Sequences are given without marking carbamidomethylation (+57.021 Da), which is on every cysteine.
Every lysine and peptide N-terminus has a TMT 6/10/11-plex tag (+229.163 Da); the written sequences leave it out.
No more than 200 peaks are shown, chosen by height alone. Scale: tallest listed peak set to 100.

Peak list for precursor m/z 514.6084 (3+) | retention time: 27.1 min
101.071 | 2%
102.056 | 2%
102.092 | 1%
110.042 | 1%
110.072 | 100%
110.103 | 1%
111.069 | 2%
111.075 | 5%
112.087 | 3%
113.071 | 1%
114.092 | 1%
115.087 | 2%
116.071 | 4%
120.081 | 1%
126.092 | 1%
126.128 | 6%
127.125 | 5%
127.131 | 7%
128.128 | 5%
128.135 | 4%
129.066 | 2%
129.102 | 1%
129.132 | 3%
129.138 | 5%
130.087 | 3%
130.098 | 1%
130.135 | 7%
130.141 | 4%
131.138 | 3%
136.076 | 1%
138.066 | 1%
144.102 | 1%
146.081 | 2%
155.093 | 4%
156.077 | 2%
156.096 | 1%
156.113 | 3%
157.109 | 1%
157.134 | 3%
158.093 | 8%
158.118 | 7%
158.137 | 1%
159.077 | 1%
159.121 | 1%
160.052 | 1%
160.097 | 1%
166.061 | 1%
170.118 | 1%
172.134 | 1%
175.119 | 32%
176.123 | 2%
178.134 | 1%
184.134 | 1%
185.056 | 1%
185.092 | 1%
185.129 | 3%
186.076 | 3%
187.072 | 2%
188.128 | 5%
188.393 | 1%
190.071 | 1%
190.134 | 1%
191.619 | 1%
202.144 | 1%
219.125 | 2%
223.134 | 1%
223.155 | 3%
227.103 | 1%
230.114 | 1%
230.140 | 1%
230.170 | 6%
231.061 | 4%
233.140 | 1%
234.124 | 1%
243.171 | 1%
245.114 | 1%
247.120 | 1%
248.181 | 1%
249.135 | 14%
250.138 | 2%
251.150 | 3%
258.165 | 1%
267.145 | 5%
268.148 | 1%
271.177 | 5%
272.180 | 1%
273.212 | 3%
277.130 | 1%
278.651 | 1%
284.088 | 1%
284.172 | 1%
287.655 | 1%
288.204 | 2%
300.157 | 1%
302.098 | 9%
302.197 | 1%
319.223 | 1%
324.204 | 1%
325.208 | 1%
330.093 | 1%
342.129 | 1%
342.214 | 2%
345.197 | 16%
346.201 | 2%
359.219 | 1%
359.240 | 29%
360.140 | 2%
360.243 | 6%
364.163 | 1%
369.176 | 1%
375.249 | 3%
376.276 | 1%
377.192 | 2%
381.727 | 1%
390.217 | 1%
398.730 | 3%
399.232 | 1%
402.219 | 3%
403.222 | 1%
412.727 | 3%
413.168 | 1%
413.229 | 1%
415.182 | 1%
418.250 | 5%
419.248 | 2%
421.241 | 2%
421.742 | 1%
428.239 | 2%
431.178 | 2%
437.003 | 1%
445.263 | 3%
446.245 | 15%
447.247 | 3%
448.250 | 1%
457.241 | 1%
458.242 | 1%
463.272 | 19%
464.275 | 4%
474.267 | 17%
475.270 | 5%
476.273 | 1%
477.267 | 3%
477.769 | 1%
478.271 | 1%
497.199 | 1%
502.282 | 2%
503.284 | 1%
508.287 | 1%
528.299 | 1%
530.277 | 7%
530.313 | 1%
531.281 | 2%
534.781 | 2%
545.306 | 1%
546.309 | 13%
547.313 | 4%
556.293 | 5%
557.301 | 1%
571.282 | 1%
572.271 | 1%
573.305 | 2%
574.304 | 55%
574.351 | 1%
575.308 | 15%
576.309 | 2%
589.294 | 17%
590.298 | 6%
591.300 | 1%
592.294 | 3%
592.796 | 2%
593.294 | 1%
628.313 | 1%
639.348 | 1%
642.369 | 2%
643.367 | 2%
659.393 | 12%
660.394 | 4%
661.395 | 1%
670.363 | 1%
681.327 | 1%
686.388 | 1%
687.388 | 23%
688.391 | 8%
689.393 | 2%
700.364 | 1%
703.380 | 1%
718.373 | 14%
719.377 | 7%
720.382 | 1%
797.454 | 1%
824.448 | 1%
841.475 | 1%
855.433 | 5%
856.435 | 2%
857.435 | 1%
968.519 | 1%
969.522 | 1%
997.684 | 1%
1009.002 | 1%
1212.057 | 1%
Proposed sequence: unassigned
Observed mass: 1540.803 Da

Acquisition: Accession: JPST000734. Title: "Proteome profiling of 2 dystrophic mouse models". The biological source of the sample is Mus musculus. Proteome profiling of tibialis anterior muscle from wild-type C57BL/6 mice and two dystrophin-deficient Duchenne muscular dystrophy models (mdx and mdx52) at three ages, with three mice per group. Each age was analysed as one TMT10 set containing all three genotypes, then fractionated by peptide isoelectric focusing. Sample conditions: strain: C57BL/6 background; material: tibialis anterior muscle; health: mixed: healthy and Duchenne muscular dystrophy models; time: 80 weeks of age; multiplexed genotypes: wild type, mdx, mdx52 (3 mice each); fraction: IEF fraction 31. The enzyme used for digestion was trypsin. Instrument: Q Exactive (fragmentation by HCD).